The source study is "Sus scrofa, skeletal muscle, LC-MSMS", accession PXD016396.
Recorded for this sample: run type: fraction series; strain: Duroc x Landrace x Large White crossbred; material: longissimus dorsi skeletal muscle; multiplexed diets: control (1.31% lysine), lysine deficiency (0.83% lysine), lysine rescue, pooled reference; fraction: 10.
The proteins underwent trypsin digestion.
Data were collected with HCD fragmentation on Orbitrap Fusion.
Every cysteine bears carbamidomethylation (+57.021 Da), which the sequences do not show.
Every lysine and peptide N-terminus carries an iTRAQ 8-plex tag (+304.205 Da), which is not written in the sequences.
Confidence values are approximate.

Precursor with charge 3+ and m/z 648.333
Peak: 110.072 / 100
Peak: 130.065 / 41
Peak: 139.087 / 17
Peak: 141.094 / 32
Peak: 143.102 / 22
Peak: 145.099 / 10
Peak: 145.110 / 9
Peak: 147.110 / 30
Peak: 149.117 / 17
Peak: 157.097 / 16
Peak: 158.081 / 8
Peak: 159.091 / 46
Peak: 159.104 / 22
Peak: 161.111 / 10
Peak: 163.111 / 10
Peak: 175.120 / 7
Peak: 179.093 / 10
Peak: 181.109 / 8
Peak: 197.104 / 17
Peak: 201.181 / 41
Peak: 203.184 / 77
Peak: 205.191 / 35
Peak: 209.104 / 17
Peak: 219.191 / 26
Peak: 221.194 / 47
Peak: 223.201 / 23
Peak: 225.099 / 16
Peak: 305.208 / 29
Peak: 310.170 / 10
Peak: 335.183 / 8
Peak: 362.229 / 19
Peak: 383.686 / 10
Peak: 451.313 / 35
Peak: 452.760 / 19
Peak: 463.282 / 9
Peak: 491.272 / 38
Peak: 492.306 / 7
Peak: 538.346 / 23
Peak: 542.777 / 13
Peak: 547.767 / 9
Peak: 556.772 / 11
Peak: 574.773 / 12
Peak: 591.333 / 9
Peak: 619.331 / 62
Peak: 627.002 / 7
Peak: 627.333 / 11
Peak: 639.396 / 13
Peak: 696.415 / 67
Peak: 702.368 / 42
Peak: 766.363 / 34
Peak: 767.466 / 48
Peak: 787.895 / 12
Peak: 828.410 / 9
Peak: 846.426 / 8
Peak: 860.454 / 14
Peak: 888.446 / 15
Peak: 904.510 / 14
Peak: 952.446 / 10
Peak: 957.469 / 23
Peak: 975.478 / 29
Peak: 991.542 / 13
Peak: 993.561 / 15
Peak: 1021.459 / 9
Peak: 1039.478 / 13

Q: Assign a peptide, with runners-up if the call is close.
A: GEQM[Oxidation]WSHAGTSK (prob. 0.99)

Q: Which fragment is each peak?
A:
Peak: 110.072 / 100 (imm. H)
Peak: 130.065 / 41 (none)
Peak: 139.087 / 17 (none)
Peak: 141.094 / 32 (none)
Peak: 143.102 / 22 (none)
Peak: 145.099 / 10 (none)
Peak: 145.110 / 9 (none)
Peak: 147.110 / 30 (none)
Peak: 149.117 / 17 (none)
Peak: 157.097 / 16 (none)
Peak: 158.081 / 8 (none)
Peak: 159.091 / 46 (imm. W)
Peak: 159.104 / 22 (none)
Peak: 161.111 / 10 (none)
Peak: 163.111 / 10 (none)
Peak: 175.120 / 7 (none)
Peak: 179.093 / 10 (none)
Peak: 181.109 / 8 (int. HA-CO)
Peak: 197.104 / 17 (int. SH-CO)
Peak: 201.181 / 41 (none)
Peak: 203.184 / 77 (none)
Peak: 205.191 / 35 (none)
Peak: 209.104 / 17 (int. HA)
Peak: 219.191 / 26 (none)
Peak: 221.194 / 47 (none)
Peak: 223.201 / 23 (none)
Peak: 225.099 / 16 (int. SH)
Peak: 305.208 / 29 (none)
Peak: 310.170 / 10 (none)
Peak: 335.183 / 8 (none)
Peak: 362.229 / 19 (b(1))
Peak: 383.686 / 10 (none)
Peak: 451.313 / 35 (y(1))
Peak: 452.760 / 19 (y(6)++)
Peak: 463.282 / 9 (a(2))
Peak: 491.272 / 38 (b(2))
Peak: 492.306 / 7 (none)
Peak: 538.346 / 23 (y(2))
Peak: 542.777 / 13 (none)
Peak: 547.767 / 9 (none)
Peak: 556.772 / 11 (none)
Peak: 574.773 / 12 (none)
Peak: 591.333 / 9 (a(3))
Peak: 619.331 / 62 (b(3))
Peak: 627.002 / 7 (parent-CH4SO+++)
Peak: 627.333 / 11 (parent-CH4SO+++ isotope)
Peak: 639.396 / 13 (y(3))
Peak: 696.415 / 67 (y(4))
Peak: 702.368 / 42 (b(4)-CH4SO)
Peak: 766.363 / 34 (b(4))
Peak: 767.466 / 48 (none)
Peak: 787.895 / 12 (none)
Peak: 828.410 / 9 (none)
Peak: 846.426 / 8 (none)
Peak: 860.454 / 14 (none)
Peak: 888.446 / 15 (b(5)-CH4SO)
Peak: 904.510 / 14 (y(6))
Peak: 952.446 / 10 (b(5))
Peak: 957.469 / 23 (none)
Peak: 975.478 / 29 (b(6)-CH4SO)
Peak: 991.542 / 13 (y(7))
Peak: 993.561 / 15 (none)
Peak: 1021.459 / 9 (b(6)-H2O)
Peak: 1039.478 / 13 (b(6))

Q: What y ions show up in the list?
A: y1, y2, y3, y4, y6 and y7.